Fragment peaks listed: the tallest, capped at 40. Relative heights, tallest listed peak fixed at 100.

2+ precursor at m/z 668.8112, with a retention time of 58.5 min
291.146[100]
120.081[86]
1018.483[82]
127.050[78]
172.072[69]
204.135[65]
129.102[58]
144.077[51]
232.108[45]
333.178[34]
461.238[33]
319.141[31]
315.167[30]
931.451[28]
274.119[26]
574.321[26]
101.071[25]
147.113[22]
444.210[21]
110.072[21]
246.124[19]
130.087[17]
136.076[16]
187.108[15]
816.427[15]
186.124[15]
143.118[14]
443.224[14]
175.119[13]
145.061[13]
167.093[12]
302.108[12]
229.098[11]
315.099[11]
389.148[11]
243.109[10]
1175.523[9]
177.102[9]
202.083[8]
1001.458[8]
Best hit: [Carbamidomethyl]-NFSDNQLQEGK
P(correct): 90%
Mods: carbamidomethylation on the N-terminus; Molecular formula: C55H85N17O22; Calculated mass: 1335.6055 Da; Mass error: +1.7 ppm; Bond coverage: 9 of 10; From protein: Transgelin-2 (TAGLN2, P37802); Protein positions: 161-171; Protein's organism: Homo sapiens; Residues whose order the peaks leave open: N5-Q6
Ion assignments:
y1 +K 147.113
y2 +G 204.135
y3 +E 333.178
y4 +Q 461.238
y5 +L 574.321
y7 +NQ 816.427
y8 +D 931.451
y9 +S 1018.483
b1 +[Carbamidomethyl]-N 172.072
b2 +F 319.141
y1-H2O 129.102
y1-NH3 130.087
y2-H2O 186.124
y2-NH3 187.108
y3-H2O 315.167
y4-H2O 443.224
y4-NH3 444.210
y9-NH3 1001.458
b3-NH3 389.148
a1 144.077
a2 291.146
NQ internal 243.109
immonium Q 101.071
immonium F 120.081

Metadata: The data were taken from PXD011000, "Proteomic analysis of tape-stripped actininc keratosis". Derived from Homo sapiens. Sample conditions: material: skin stratum corneum (tape strip); clinical group: actinic keratosis lesion. The digesting enzyme was trypsin. The instrument was Q Exactive, and the fragmentation method was HCD.